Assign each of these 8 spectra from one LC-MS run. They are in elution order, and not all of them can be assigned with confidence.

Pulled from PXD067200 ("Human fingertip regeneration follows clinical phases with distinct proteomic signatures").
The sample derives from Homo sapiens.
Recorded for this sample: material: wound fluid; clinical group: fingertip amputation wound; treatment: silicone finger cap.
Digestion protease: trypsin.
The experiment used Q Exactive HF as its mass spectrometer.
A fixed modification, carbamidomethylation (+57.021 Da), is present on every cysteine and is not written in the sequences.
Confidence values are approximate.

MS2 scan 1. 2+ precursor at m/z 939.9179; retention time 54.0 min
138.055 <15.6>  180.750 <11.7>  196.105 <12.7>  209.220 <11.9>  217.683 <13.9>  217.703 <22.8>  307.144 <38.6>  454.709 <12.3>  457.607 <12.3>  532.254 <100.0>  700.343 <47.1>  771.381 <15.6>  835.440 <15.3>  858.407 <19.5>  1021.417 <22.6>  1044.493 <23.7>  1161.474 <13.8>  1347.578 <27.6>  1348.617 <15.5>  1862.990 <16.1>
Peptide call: LSCSYSHWSAPAPQCK - highly likely
What each peak is:
y2	307.144
y4	532.254
y6	700.343
y7	771.381
y8	858.407
b8	1021.417
y9	1044.493
b10-18	1161.474
b12	1347.578

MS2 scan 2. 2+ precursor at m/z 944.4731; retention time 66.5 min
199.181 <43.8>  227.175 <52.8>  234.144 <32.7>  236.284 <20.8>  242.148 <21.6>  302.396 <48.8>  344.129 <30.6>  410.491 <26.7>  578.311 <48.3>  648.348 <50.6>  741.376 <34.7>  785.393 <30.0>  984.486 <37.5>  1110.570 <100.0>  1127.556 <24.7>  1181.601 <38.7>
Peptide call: LLLQM[Oxidation]DSSATAYGSTVSK - highly likely
What each peak is:
a2	199.181
b2	227.175
y2	234.144
y6	578.311
y7	741.376
y10	984.486

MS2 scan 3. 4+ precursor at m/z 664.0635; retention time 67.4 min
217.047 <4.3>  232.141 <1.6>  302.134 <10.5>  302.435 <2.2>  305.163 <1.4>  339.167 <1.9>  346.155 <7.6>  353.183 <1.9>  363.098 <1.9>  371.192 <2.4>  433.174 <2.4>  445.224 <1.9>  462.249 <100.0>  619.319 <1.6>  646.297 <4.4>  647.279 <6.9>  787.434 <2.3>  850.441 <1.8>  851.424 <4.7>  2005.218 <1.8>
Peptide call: ASSKNDLQSPTEHISDYGFGGVMGR - about even
What each peak is:
y2	232.141
b6^2+	302.134
y3-17	346.155
y4-17	445.224
y4	462.249

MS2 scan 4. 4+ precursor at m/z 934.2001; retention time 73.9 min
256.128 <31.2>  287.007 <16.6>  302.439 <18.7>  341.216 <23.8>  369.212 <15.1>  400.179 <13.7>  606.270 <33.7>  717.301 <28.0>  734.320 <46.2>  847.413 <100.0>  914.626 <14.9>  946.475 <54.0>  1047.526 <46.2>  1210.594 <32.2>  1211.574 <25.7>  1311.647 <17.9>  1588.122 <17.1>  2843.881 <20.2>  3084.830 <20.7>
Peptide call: TPGIWLLHCHVTDHIHAGM[Oxidation]ETTYTVLQNEDTK - highly likely
What each peak is:
b3	256.128
a4	341.216
b4	369.212
y5	606.270
y6-17	717.301
y7	847.413
y8	946.475
y9	1047.526
y10	1210.594
y31^3+	1211.574
y11	1311.647

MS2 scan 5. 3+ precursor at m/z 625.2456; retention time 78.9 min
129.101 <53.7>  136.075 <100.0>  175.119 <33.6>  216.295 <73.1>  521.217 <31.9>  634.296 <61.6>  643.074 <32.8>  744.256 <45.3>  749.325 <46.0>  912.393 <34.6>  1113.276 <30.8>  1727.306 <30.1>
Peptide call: CFSSDFM[Oxidation]AYDIACDR - highly likely
What each peak is:
imm. Y	136.075
y1	175.119
y4	521.217
y5	634.296
b6	744.256
y6	749.325
y7	912.393

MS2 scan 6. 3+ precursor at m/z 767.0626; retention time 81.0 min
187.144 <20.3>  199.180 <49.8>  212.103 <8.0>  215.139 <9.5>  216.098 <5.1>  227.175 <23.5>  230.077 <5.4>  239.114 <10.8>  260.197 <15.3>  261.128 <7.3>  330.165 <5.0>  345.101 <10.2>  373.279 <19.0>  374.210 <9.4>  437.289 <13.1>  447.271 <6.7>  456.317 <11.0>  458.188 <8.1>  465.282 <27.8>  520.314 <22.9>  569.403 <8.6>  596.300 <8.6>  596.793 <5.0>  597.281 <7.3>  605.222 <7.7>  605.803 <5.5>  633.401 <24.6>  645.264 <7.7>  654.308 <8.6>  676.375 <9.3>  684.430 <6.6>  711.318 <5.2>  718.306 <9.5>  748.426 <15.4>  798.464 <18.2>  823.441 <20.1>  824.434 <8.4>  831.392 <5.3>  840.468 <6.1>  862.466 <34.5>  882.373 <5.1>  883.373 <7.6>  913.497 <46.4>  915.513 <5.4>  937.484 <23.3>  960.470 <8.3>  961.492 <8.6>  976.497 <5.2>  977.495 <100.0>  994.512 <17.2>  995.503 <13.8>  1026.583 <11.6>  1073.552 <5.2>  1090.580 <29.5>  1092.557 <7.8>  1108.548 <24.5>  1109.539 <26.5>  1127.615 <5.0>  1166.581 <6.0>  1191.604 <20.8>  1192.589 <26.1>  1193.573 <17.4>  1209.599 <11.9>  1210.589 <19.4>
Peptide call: IITHPNFNGNTLDNDIM[Oxidation]LIK - almost certain
What each peak is:
y3^2+	187.144
a2	199.180
internal PN	212.103
internal IT	215.139
internal NT	216.098
b2	227.175
internal DN	230.077
internal TH	239.114
y2	260.197
internal IM[Oxidation]	261.128
internal TLD	330.165
internal DND	345.101
y3	373.279
internal IM[Oxidation]L	374.210
a4	437.289
b4-18	447.271
y4-64	456.317
internal LDND	458.188
b4	465.282
y4	520.314
y5-64	569.403
b11-18^2+	596.300
b11-17^2+	596.793
y5	633.401
b6	676.375
y6-64	684.430
y6	748.426
b7	823.441
y7	862.466
y8-64	913.497
b8	937.484
y8-17	960.470
b9-18	976.497
y8	977.495
b9	994.512
y9-64	1026.583
y9-17	1073.552
y9	1090.580
b10	1108.548
b11-18	1191.604
b11-17	1192.589
b11	1209.599

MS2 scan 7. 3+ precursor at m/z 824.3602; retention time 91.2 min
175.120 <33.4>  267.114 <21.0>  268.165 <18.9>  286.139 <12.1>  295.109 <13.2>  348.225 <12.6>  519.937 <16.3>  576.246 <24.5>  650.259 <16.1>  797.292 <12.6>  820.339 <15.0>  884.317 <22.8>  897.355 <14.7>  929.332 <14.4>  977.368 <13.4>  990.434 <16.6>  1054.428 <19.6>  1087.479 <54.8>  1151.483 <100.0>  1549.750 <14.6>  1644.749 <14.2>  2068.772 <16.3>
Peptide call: MYSVNGYTFGSLPGLSM[Oxidation]CAEDR - highly likely
What each peak is:
y1	175.120
a2	267.114
internal LPG	268.165
b2	295.109
y10^2+	576.246
y5	650.259
y6	797.292
y7	884.317
y9-64	990.434
y9	1054.428
y10-64	1087.479
y10	1151.483

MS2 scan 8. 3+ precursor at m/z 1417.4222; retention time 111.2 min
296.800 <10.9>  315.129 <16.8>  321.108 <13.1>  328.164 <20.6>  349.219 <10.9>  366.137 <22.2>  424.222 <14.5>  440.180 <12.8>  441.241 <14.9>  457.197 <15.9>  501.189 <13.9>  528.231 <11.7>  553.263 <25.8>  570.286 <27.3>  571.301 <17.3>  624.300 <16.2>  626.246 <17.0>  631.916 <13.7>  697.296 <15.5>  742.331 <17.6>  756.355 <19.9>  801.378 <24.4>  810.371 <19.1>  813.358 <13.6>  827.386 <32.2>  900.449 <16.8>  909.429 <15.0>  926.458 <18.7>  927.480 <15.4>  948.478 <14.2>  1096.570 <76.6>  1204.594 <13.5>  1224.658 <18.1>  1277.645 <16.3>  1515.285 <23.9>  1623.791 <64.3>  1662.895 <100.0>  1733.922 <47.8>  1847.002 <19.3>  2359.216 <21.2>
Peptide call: not identified